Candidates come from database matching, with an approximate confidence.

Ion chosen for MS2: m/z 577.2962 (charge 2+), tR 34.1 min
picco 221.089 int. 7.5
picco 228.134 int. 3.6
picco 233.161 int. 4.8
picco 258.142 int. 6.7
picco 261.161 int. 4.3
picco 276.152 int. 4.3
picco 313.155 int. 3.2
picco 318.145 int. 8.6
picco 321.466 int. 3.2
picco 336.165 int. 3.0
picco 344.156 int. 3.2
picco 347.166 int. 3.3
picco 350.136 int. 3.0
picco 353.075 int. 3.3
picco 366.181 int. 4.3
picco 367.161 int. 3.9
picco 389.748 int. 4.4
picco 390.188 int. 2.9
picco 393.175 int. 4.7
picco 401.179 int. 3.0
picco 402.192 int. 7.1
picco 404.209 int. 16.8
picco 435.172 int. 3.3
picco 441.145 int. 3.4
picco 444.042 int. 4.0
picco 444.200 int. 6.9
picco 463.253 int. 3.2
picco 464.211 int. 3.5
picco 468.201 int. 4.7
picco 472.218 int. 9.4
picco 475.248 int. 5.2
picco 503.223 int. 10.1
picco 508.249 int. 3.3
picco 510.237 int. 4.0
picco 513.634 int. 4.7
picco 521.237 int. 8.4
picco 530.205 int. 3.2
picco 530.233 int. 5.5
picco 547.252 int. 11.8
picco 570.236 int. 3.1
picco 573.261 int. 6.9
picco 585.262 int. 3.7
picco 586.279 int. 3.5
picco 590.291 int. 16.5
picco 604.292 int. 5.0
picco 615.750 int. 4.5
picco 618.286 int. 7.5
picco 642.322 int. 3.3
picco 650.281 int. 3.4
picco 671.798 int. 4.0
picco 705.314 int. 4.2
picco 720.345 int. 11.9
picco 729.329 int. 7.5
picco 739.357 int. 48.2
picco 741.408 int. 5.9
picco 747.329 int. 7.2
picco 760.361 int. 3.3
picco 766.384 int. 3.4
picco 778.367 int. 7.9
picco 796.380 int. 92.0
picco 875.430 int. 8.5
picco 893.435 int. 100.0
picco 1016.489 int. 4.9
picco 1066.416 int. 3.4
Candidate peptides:
- FLPGYTAGAEK (99%)
PTMs: none
Monoisotopic mass: 1152.5815 Da
Explained intensity: 58%
Backbone bonds with an ion: 6 of 10
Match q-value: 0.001
Order taken from the database: F1-L2, Y5-T6, G8-A9, E10-K11
Interpreted peaks: internal GY (221.089), a(2) (233.161), y(2)-H2O (258.142), b(2) (261.161), y(2) (276.152), internal PGY (318.145), y(8)-NH3++ (390.188), internal GYTA (393.175), y(4) (404.209), y(5) (475.248), internal PGYTAG (547.252), y(7) (739.357), y(8)-H2O (778.367), y(8) (796.380), y(9)-H2O (875.430), y(9) (893.435)

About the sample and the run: Protease: trypsin. What were the spectra measured on? timsTOF Pro.